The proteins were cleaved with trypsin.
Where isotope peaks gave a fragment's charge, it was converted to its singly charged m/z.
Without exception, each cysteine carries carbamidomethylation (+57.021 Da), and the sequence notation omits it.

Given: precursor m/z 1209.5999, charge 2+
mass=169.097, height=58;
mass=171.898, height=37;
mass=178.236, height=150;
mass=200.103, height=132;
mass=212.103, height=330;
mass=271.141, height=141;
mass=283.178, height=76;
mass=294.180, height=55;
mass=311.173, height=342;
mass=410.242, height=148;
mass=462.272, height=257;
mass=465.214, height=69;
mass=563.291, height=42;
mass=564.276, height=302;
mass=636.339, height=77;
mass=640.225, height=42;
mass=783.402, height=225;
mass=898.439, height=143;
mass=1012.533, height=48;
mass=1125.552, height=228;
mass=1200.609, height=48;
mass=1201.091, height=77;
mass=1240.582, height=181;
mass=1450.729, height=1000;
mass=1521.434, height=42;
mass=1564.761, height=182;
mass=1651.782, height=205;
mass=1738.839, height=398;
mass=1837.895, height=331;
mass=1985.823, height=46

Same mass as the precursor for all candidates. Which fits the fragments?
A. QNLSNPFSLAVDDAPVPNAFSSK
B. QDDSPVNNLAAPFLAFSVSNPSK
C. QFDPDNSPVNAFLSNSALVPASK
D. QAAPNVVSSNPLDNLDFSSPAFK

It's D: QAAPNVVSSNPLDNLDFSSPAFK. Matching the b and y ions to the spectrum gives 0 for A, 0 for B, 0 for C and 14 for D.

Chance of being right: 99%
Assignments:
| m/z | ion |
|---|---|
| 1450.729 | y13 |
| 1738.839 | y16 |
| 311.173 | int. PNV |
| 1837.895 | y17 |
| 212.103 | int. PN |
| 564.276 | b6-NH3 |
| 462.272 | y4 |
| 1125.552 | y10 |
| 783.402 | y7 |
| 1651.782 | y15 |
| 1564.761 | y14 |
| 1240.582 | y11 |
| 410.242 | int. PNVV |
| 898.439 | y8 |
| 271.141 | b3 |
| 200.103 | b2 |
| 636.339 | y6 |
| 1201.091 | parent-NH3^2+ |
| 465.214 | b5-NH3 |
| 169.097 | int. AP |
| 294.180 | y2 |
| 1200.609 | parent-H2O^2+ |
| 563.291 | b6-H2O |